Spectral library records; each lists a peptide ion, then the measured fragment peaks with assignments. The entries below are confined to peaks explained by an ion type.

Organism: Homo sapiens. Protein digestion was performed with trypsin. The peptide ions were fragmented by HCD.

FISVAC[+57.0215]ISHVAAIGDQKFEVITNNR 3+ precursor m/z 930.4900
101.072 (118) [immonium Q]
110.072 (278) [immonium H]
120.081 (999) [immonium F]
133.043 (86) [immonium C(cam)]
143.118 (62) [int(VA-CO)]
159.113 (112) [int(SV-CO)]
171.113 (67) [int(VA)]
175.119 (198) [y1]
187.108 (121) [int(SV)]
201.124 (133) [int(IS)]
225.098 (165) [int(SH)]
232.075 (89) [int(AC[+57.0215])]
233.165 (763) [a2]
240.134 (188) [int(SVA-H2O)]
258.144 (118) [int(SVA)]
261.160 (321) [b2]
277.118 (58) [int(FE)]
324.166 (80) [int(SHV)]
330.181 (329) [b3-H2O]
348.193 (182) [b3]
403.204 (65) [y3]
504.253 (202) [y4]
617.335 (234) [y5]
716.405 (267) [y6]
838.435 (70) [y15++]
845.446 (376) [y7]
992.516 (623) [y8]
1114.558 (78) [b10]
1120.622 (111) [y9]
1248.676 (161) [y10]
1256.617 (60) [y23-NH3++]
1265.133 (64) [y23++]
1420.714 (231) [y12]
1533.780 (74) [y13]
1604.824 (79) [y14]
1675.885 (173) [y15]
1774.910 (65) [y16]
Assignment confidence: 0.90